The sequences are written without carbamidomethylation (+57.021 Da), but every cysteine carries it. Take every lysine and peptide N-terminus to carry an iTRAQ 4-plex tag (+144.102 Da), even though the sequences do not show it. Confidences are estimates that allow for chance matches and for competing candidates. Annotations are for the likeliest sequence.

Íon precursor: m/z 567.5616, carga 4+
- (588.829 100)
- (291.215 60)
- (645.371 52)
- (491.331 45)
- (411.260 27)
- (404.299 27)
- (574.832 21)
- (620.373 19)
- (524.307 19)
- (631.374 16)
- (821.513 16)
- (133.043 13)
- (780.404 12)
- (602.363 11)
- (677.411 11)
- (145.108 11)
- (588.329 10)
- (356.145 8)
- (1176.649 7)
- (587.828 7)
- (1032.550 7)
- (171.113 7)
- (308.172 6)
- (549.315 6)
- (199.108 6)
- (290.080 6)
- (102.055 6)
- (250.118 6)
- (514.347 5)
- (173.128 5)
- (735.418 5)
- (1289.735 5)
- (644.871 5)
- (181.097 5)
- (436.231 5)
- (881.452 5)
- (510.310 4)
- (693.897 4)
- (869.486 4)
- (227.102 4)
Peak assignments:
* 588.829 = b8(2+)
* 291.215 = y1
* 645.371 = b9(2+)
* 491.331 = y3
* 411.260 = b5(2+)
* 404.299 = y2
* 620.373 = y4
* 524.307 = b7(2+)
* 821.513 = b5
* 133.043 = immonium C(cam)
* 780.404 = y5
* 602.363 = y4-18
* 145.108 = whole tag
* 356.145 = int(PEE)
* 1176.649 = b8
* 171.113 = int(GL)
* 308.172 = b1
* 549.315 = b4
* 199.108 = int(PT)
* 290.080 = int(CE)
* 102.055 = immonium E
* 514.347 = int(AGLK)
* 735.418 = b11-18(2+)
* 1289.735 = b9
* 181.097 = int(PT-18)
* 436.231 = b3
* 881.452 = y6
* 693.897 = b10(2+)
* 227.102 = int(PE)
Peptide candidates:
1) YAGLKPEELPTCESLK: very strong
Modified residues: only the fixed ones | Monoisotopic mass: 2266.2244 Da | Intensity explained: 84% | Cleavages seen: 13 of 15 | Protein's organism: Mus musculus | Neutral mass: 2266.217 Da | Order taken from the database: A2-G3, P6-E7

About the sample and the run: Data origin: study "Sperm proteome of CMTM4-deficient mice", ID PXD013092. The sample derives from Mus musculus. Conditions of this sample: material: sperm; itraq mix: Cmtm4 knockout and wild type. Digestion was done with trypsin. The spectra were recorded on Q Exactive.